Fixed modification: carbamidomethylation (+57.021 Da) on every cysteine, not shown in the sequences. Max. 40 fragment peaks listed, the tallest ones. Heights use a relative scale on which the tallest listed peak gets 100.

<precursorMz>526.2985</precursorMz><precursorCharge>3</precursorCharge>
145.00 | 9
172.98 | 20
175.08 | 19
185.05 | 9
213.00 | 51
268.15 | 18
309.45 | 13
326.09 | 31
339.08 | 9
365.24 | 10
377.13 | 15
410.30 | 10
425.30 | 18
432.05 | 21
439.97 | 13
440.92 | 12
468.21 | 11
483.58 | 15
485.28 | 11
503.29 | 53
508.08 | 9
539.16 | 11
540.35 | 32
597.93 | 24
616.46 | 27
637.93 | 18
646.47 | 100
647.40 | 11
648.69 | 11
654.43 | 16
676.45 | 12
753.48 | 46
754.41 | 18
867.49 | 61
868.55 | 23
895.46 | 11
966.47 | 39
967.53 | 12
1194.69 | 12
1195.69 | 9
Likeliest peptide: ATIPDIVNHLASAVR
Confidence: secure
Modified residues: none
Calculated mass: 1575.8733 Da
Precursor error: +0.2 ppm
Bonds covered: 11 of 14
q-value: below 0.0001
Precursor neutral mass: 1575.874 Da
Residues the ladder does not order: A1-T2, S12-V14
Peak labels:
  145.00 a2
  172.98 b2
  175.08 y1
  268.15 b3-18
  365.24 b4-18
  377.13 y7(2+)
  425.30 y8-18(2+) or y12-18(3+)
  432.05 y4
  483.58 y9(2+)
  485.28 y5-18
  503.29 y5
  540.35 y10(2+)
  597.93 y11(2+)
  616.46 y6
  646.47 y12(2+)
  753.48 y7 or y14(2+)
  867.49 y8
  868.55 y8 13C
  966.47 y9
  967.53 y9 13C
  1194.69 y11
  1195.69 y11 13C

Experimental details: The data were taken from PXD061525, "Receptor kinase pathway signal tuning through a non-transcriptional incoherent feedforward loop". The sample is from Arabidopsis thaliana. Experimental condition: treatment: CLE45 peptide; material: roots; dose: 20 nM; time: 3 h treatment; extract: anti-GFP immunoprecipitate, gel lane 15-250 kDa. Digestion of the proteins employed trypsin. Data were collected on Orbitrap Fusion. Fragment tolerance: 0.5 m/z.